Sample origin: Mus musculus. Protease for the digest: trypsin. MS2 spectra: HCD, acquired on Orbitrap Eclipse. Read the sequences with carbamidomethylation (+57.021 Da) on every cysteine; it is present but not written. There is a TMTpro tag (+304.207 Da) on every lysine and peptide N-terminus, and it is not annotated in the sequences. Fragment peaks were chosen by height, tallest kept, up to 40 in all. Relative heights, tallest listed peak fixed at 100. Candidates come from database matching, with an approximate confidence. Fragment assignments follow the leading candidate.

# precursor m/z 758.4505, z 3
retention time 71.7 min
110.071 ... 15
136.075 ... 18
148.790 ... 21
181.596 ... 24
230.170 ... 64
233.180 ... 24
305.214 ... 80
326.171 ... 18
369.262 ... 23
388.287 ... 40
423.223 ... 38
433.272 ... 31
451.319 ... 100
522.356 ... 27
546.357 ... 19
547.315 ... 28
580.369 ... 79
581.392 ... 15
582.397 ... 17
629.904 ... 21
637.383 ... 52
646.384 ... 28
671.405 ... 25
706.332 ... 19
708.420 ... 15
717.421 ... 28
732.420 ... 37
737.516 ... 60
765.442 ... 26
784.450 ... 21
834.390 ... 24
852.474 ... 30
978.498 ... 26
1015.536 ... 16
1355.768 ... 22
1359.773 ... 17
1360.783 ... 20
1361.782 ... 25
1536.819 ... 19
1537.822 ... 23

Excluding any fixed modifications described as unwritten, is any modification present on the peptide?
None.

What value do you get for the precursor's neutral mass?
(m/z − 1.00728) × 3 = 2272.330 Da.

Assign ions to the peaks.
451.319 y_1, 637.383 y_3, 708.420 y_4, 765.442 y_5, 852.474 y_6, 1015.536 y_7, 1536.819 y_12, 737.516 b_1, 369.262 b_1++, 629.904 b_6++, 326.171 int PID, 423.223 int PPID, 136.075 imm(Y), 305.214 cleaved tag, 1537.822 y_12 isotope

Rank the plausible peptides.
KPPIDVYSGAGEK
Probability: 99%
Lower-ranked matches: none found

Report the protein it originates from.
Bile salt export pump (Abcb11, Q9QY30), residues 1058 to 1070.

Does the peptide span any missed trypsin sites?
No.

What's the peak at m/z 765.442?
m/z 765.442 represents y_5, namely the last 5 residues (GAGEK), charge 1+.

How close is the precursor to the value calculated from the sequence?
Since the calculated m/z is 758.4489, the error works out to +2.1 ppm.